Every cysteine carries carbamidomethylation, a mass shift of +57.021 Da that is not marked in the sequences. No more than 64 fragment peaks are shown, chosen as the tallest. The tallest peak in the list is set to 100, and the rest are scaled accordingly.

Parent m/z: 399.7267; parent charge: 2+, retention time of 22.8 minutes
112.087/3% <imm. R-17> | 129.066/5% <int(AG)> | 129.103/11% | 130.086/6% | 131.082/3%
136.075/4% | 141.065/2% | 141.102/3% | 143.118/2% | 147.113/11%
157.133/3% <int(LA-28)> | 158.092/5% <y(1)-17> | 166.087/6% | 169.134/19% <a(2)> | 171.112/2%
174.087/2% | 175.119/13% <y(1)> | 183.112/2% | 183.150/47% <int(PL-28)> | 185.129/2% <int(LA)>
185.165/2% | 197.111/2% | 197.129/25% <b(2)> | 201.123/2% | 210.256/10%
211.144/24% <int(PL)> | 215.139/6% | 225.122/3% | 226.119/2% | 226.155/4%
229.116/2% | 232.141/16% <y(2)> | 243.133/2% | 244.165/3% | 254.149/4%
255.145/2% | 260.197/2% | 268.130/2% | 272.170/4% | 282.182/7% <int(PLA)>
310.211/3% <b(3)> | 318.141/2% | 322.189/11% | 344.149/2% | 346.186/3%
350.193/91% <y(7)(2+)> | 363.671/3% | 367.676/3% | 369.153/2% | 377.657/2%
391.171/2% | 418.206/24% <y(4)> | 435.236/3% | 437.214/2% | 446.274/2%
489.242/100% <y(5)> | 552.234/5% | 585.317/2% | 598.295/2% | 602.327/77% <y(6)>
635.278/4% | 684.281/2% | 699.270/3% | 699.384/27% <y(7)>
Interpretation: VPLAGEGR
Posterior probability: 99%
Other possibilities: nothing close
Molecular formula: C34H59N11O11 | Error: -0.9 ppm | Bonds covered: 6 of 7 | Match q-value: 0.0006 | Taxon: Homo sapiens | Precursor neutral mass: 797.439 Da | Order taken from the database: G5-E6

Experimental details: Source species: Homo sapiens. Enzyme used for proteolysis: trypsin. Which instrument and fragmentation? LTQ Orbitrap and HCD.